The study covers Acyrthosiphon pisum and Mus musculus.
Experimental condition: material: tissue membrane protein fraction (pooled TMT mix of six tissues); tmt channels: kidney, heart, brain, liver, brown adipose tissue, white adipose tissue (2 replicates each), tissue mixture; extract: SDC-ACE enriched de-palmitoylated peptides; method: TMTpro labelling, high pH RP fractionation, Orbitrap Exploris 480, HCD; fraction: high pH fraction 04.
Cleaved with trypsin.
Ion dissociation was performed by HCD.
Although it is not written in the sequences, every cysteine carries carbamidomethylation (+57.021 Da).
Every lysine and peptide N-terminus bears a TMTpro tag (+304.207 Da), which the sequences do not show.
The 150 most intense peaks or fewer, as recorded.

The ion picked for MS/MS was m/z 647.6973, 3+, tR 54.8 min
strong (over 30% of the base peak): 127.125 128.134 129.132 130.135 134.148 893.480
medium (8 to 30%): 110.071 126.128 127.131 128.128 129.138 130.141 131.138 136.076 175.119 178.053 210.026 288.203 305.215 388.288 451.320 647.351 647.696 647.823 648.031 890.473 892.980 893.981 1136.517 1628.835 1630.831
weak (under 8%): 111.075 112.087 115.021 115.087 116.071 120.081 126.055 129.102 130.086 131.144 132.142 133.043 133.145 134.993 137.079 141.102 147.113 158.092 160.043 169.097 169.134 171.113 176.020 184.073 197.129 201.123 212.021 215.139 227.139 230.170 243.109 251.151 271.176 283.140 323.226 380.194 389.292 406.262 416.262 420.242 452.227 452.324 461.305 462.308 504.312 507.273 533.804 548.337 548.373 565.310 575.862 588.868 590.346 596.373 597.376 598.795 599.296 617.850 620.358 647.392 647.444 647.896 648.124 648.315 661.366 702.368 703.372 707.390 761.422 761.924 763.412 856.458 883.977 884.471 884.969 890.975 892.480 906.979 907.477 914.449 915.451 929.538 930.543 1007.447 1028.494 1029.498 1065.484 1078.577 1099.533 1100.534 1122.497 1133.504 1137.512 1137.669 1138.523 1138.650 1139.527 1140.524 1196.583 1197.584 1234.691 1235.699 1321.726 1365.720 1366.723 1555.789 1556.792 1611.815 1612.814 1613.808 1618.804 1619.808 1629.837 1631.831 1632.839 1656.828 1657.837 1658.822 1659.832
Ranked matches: {"DSLSPCKEAGLR": "99%"}
Modified residues: only the fixed ones; Theoretical neutral mass: 1940.0646 Da; Backbone bonds with an ion: 7 of 11; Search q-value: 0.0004; Measured neutral mass: 1940.070 Da
Peak identities:
m/z 175.119: y1
m/z 288.203: y2
m/z 416.262: y4
m/z 1234.691: y8
m/z 617.850: y8^2
m/z 1321.726: y9
m/z 661.366: y9^2
m/z 761.422: y11^2
m/z 420.242: b1
m/z 507.273: b2
m/z 620.358: b3
m/z 707.390: b4
m/z 763.412: b8^2
m/z 883.977: b11^2
m/z 158.092: y1-NH3
m/z 271.176: y2-NH3
m/z 647.696: precursor^3
m/z 112.087: Imm-R-NH3
m/z 133.043: Imm-C(cam)
m/z 305.215: tag ion
m/z 126.128: reporter ion
m/z 127.125: reporter ion
m/z 127.131: reporter ion
m/z 128.128: reporter ion
m/z 128.134: reporter ion
m/z 129.132: reporter ion
m/z 129.138: reporter ion
m/z 130.135: reporter ion
m/z 130.141: reporter ion
m/z 131.138: reporter ion
m/z 131.144: reporter ion
m/z 132.142: reporter ion
m/z 133.145: reporter ion
m/z 134.148: reporter ion
m/z 648.031: precursor^3 iso1
m/z 761.924: y11^2 iso1
m/z 1235.699: y8 iso1